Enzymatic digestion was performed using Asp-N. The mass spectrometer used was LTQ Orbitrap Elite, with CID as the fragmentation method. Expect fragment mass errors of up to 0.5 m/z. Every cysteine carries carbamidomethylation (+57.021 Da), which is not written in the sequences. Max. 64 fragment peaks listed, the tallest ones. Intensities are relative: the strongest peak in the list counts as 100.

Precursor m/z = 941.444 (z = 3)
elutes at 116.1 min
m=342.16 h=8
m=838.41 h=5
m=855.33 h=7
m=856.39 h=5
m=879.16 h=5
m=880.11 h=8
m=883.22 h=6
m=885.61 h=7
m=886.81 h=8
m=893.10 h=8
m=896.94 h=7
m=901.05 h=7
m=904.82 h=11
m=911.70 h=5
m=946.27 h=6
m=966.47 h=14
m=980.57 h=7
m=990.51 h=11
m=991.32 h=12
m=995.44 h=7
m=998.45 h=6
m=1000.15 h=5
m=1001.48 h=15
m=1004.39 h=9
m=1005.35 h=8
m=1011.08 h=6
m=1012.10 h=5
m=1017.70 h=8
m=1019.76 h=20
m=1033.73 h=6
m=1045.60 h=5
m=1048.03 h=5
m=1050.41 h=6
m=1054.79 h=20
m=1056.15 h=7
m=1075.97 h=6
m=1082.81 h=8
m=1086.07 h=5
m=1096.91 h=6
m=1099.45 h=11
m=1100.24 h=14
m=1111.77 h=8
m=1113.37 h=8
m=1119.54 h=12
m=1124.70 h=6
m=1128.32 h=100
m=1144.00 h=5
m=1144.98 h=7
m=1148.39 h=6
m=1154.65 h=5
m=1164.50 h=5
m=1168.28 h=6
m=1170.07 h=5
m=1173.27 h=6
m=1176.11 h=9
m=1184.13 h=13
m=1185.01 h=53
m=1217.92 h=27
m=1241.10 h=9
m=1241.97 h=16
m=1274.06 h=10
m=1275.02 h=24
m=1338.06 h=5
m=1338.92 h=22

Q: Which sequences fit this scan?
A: DLLLLGCGPDGHTCSLFPDHEVLQE
Assignment confidence: near certain

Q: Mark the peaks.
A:
- b3, 342.16
- y8, 966.47
- y17^2+, 991.32
- y18^2+, 1019.76
- b10, 1054.79
- y19^2+, 1099.45
- b11, 1111.77
- y20^2+, 1128.32
- b21^2+, 1168.28
- y21^2+, 1185.01
- b22^2+, 1217.92
- y22^2+, 1241.10
- b23^2+, 1274.06

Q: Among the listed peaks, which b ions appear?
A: b3, b10, b11, b21, b22 and b23.

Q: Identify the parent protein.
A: Probable 6-phosphogluconolactonase (SPCC16C4.10, O74455), residues 142 to 166.

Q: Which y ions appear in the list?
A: y8, y17, y18, y19, y20, y21 and y22.

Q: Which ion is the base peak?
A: m/z 1128.32 is identified as y20^2+, representing the last 20 residues (GCGPDGHTCSLFPDHEVLQE), charge 2+.